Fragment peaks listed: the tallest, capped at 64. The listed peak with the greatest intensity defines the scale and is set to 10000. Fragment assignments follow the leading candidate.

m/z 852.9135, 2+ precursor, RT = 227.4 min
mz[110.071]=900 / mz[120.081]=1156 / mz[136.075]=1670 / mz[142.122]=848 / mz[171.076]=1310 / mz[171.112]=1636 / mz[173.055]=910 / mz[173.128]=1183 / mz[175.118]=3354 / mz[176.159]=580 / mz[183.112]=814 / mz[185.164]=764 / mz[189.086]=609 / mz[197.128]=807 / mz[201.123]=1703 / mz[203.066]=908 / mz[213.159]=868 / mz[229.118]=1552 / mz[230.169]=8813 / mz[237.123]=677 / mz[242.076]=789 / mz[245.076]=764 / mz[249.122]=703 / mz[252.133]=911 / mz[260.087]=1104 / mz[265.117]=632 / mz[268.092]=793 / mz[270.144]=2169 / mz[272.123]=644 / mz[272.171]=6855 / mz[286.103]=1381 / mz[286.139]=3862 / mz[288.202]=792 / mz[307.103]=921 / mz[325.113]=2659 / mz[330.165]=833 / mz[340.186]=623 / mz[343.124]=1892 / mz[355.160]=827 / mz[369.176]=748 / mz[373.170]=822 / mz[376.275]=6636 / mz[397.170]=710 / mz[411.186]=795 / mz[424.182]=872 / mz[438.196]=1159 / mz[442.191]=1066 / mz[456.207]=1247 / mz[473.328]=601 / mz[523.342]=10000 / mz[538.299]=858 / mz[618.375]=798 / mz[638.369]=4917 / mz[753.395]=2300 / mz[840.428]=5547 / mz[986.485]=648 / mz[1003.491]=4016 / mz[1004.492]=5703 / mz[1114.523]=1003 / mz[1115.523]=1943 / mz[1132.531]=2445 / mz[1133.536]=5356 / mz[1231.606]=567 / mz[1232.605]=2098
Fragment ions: 376.275 y1 | 523.342 y2 | 638.369 y3 | 753.395 y4 | 840.428 y5 | 1003.491 y6 | 1132.531 y7 | 1231.606 y8 | 171.112 b2 | 286.139 b3 | 373.170 b4 | 1114.523 y7-H2O | 355.160 b4-H2O | 456.207 b5-H2O | 171.076 int ST-H2O | 173.055 int GD | 173.128 int TV-CO | 183.112 int TV-H2O | 189.086 int ST | 201.123 int TV | 203.066 int DS | 229.118 int VE | 242.076 int GDS-H2O | 260.087 int GDS | 330.165 int TVE | 120.081 immonium F | 136.075 immonium Y | 230.169 cleaved tag
Plausible peptides: {"LGDSTVEYSDDFK[TMT6plex]": 0.99}
Calculated monoisotopic mass: 1703.8093 Da
Matched intensity: 56%
Backbone bonds with an ion: 11 of 12
Neutral mass: 1703.812 Da
Order taken from the database: L1-G2

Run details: The specimen is from Chlamydomonas reinhardtii. Recorded for this sample: method: TMT 6-plex, Q Exactive Plus. The protease used was trypsin. The technique used to fragment the peptides was HCD.